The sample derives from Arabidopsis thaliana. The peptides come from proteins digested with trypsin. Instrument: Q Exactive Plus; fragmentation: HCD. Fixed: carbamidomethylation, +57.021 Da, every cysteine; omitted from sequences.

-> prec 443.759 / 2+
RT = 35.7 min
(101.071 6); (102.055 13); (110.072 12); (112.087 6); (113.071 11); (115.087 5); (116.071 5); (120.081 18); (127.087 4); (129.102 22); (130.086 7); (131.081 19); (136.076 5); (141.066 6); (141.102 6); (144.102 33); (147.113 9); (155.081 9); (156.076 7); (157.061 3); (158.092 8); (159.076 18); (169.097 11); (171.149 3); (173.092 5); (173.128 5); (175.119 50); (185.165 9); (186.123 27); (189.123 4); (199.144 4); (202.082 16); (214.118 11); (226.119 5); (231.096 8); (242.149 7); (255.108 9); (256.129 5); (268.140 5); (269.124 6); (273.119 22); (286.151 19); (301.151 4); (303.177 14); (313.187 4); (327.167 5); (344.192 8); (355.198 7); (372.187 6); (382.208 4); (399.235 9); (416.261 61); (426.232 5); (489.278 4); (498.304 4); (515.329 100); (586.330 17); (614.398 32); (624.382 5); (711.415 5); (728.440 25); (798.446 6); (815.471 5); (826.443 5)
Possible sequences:
#1 ASNVVIQR: 0.99
Molecular formula: C37H67N13O12
Calculated monoisotopic mass: 885.5032 Da
Intensity explained: 65%
Cleavages seen: 7 of 7
Assigned peaks:
(101.071 6) immonium Q; (102.055 13) n/a; (110.072 12) n/a; (112.087 6) immonium R-17; (113.071 11) n/a; (115.087 5) n/a; (116.071 5) n/a; (120.081 18) n/a; (127.087 4) n/a; (129.102 22) n/a; (130.086 7) n/a; (131.081 19) a2; (136.076 5) n/a; (141.066 6) b2-18; (141.102 6) n/a; (144.102 33) n/a; (147.113 9) n/a; (155.081 9) n/a; (156.076 7) n/a; (157.061 3) n/a; (158.092 8) y1-17; (159.076 18) b2; (169.097 11) n/a; (171.149 3) int(VV-28); (173.092 5) n/a; (173.128 5) n/a; (175.119 50) y1; (185.165 9) n/a; (186.123 27) int(NV-28); (189.123 4) n/a; (199.144 4) int(VV); (202.082 16) int(SN); (214.118 11) int(NV); (226.119 5) n/a; (231.096 8) n/a; (242.149 7) int(IQ); (255.108 9) b3-18; (256.129 5) n/a; (268.140 5) n/a; (269.124 6) n/a; (273.119 22) b3; (286.151 19) y2-17; (301.151 4) int(SNV); (303.177 14) y2; (313.187 4) int(NVV); (327.167 5) n/a; (344.192 8) a4; (355.198 7) n/a; (372.187 6) b4; (382.208 4) n/a; (399.235 9) y3-17; (416.261 61) y3; (426.232 5) n/a; (489.278 4) n/a; (498.304 4) y4-17; (515.329 100) y4; (586.330 17) n/a; (614.398 32) y5; (624.382 5) n/a; (711.415 5) y6-17; (728.440 25) y6; (798.446 6) y7-17; (815.471 5) y7; (826.443 5) n/a